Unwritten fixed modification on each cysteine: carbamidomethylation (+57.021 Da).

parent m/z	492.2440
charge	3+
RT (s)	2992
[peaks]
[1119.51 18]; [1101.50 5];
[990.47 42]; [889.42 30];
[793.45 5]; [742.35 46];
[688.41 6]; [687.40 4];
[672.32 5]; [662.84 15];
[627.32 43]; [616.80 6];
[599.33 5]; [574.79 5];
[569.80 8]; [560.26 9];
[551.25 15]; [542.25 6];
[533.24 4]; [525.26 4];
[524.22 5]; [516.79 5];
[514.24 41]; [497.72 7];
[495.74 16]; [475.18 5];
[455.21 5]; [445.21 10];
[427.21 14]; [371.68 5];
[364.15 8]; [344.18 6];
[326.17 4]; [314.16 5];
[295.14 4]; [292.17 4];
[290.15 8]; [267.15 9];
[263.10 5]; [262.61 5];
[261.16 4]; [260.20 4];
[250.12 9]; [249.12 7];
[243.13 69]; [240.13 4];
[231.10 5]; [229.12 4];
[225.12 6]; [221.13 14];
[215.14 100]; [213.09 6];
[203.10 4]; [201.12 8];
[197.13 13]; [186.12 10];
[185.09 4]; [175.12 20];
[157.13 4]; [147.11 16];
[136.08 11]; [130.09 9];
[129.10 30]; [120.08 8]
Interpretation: IEIETFDLSHDR, high
Molecular formula: C64H99N17O23
Bond coverage: 10 of 11
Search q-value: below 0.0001
Protein match: KilA-N DNA-binding domain-containing protein (SMUL_2561, A0AA86AQ37)
Residues: 242-253
Organism: Sulfurospirillum multivorans
Precursor neutral mass: 1473.710 Da
Order taken from the database: I1-E2
Assigned peaks:
mz,ion
120.08,F immonium
175.12,y1
201.12,internal LS
203.10,internal ET-28
213.09,internal ET-18
215.14,a2
221.13,internal TF-28
225.12,b2-18
229.12,internal DL
231.10,internal ET
243.13,b2
249.12,internal TF
263.10,internal FD
290.15,y2
314.16,y5(2+)
326.17,internal IET-18
344.18,internal IET
364.15,internal TFD
371.68,y6(2+)
427.21,y3
445.21,y7(2+)
495.74,y8(2+)
514.24,y4
551.25,y9-18(2+)
560.26,y9(2+)
616.80,y10(2+)
627.32,y5
672.32,y11-18(2+)
742.35,y6
889.42,y7
990.47,y8
1101.50,y9-18
1119.51,y9

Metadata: The study covers Sulfurospirillum multivorans and Sulfurospirillum cavolei NBRC 109482. Enzyme used for proteolysis: trypsin. Which instrument and fragmentation? Orbitrap Fusion and HCD.